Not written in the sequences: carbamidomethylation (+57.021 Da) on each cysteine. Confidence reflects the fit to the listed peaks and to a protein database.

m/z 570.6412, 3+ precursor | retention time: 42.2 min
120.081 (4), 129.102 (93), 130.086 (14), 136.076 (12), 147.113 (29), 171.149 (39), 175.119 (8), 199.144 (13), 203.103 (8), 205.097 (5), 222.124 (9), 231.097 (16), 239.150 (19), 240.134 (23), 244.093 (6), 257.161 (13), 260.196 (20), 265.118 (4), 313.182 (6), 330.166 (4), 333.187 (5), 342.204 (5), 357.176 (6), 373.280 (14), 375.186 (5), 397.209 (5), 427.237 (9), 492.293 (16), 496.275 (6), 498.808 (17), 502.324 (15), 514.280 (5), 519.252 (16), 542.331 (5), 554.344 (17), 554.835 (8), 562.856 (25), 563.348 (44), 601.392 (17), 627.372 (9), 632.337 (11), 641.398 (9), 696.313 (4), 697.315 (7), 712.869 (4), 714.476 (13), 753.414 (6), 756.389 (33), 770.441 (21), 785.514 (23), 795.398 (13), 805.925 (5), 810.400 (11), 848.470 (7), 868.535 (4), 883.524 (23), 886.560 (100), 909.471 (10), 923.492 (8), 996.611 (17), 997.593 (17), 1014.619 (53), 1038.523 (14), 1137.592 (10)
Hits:
- VVSSSIVDKYIGESAR: 99%
PTMs: none
Error: +1.3 ppm
Protein: 26S proteasome regulatory subunit 10B (PSMC6, P62333)
Position in protein: 198-213
Taxon: Homo sapiens
Fragment matches:
| m/z | ion |
|---|---|
| 136.076 | imm Y |
| 171.149 | a2+ |
| 175.119 | y1+ |
| 199.144 | b2+ |
| 333.187 | y3+ |
| 519.252 | y5+ |
| 632.337 | y6+ |
| 712.869 | y13++ |
| 756.389 | y14++ |
| 795.398 | y7+ |
| 805.925 | y15++ |
| 923.492 | y8+ |
| 1038.523 | y9+ |
| 1137.592 | y10+ |

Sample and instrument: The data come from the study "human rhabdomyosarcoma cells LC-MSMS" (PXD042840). Species: Homo sapiens. The sample: run type: blank. Enzyme used for proteolysis: trypsin. MS instrument: Q Exactive HF | fragmentation: HCD.